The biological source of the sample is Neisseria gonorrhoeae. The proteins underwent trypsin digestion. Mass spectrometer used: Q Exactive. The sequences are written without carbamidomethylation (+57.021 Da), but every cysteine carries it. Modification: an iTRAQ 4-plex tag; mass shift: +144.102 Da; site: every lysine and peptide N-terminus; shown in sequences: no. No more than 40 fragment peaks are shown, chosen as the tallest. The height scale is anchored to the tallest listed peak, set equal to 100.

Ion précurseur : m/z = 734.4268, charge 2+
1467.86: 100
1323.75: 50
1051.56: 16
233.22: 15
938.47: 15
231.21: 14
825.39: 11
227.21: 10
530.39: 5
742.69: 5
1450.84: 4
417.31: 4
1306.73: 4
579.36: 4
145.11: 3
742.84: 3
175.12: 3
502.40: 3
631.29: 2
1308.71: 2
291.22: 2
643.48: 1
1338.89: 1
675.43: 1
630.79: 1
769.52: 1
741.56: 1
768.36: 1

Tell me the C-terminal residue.
Arginine, symbol R.

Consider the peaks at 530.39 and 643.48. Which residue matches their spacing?
The spacing of 113.09 matches leucine or isoleucine (L/I), whose residue mass is 113.08.

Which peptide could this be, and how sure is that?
{"KIIGSYQNTR": "99%"}

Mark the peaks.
[(145.11, "whole tag"), (175.12, "y1"), (417.31, "b1"), (502.40, "a2"), (530.39, "b2"), (643.48, "b3"), (768.36, "y6"), (769.52, "b5-H2O"), (825.39, "y7"), (938.47, "y8"), (1051.56, "y9"), (1467.86, "precursor")]